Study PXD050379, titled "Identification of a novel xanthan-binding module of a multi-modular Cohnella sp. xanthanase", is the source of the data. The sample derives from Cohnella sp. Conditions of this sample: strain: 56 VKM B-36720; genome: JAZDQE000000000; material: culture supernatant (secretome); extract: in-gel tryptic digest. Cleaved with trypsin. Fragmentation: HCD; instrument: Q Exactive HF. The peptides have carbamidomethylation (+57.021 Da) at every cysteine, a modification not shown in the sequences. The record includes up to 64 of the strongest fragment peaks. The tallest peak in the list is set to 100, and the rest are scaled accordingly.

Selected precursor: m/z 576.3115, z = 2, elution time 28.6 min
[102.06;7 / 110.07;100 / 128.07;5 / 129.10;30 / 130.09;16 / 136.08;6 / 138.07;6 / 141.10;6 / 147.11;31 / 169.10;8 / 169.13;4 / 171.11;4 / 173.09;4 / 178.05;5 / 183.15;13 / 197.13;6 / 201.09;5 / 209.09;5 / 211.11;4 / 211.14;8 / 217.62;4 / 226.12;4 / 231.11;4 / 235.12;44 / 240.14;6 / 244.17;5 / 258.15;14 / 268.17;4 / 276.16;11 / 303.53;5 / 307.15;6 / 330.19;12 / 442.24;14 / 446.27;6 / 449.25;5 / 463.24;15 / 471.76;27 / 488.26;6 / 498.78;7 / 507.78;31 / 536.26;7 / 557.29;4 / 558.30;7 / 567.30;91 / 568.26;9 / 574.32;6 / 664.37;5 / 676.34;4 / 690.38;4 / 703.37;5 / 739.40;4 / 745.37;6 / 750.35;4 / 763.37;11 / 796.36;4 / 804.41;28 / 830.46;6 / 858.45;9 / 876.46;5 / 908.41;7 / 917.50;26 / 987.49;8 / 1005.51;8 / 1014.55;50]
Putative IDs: no confident match